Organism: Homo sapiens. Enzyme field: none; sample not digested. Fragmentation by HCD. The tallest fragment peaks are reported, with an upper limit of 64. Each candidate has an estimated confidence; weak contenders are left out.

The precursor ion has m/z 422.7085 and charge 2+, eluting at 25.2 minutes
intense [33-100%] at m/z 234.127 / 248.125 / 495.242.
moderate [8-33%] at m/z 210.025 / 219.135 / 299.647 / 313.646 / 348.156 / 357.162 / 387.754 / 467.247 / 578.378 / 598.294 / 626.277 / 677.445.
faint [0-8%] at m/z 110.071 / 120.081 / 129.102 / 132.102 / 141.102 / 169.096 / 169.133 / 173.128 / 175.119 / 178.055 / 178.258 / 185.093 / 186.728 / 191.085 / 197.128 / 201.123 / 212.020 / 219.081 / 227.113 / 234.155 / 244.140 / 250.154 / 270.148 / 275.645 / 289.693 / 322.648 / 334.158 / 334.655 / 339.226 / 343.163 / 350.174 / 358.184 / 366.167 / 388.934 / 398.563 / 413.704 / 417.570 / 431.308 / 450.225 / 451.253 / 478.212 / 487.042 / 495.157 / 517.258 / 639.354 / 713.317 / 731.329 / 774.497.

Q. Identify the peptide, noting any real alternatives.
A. SRGGHMSL
Assignment confidence: 98%
Other contenders: -

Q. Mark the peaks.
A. 132.102 [y1] | 219.135 [y2] | 350.174 [y3] | 244.140 [b2] | 358.184 [b4] | 495.242 [b5] | 248.125 [b5++] | 626.277 [b6] | 313.646 [b6++] | 713.317 [b7] | 357.162 [b7++] | 201.123 [y2-H2O] | 227.113 [b2-NH3] | 478.212 [b5-NH3] | 348.156 [b7-H2O++] | 467.247 [a5] | 413.704 [prec-H2O++] | 191.085 [internal MS-CO] | 219.081 [internal MS] | 110.071 [H immonium]

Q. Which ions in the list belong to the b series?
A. b2, b4, b5, b6 and b7.

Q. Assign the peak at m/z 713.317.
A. m/z 713.317 represents b7, namely the first 7 residues (SRGGHMS), charge 1+.

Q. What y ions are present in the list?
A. y1, y2 and y3.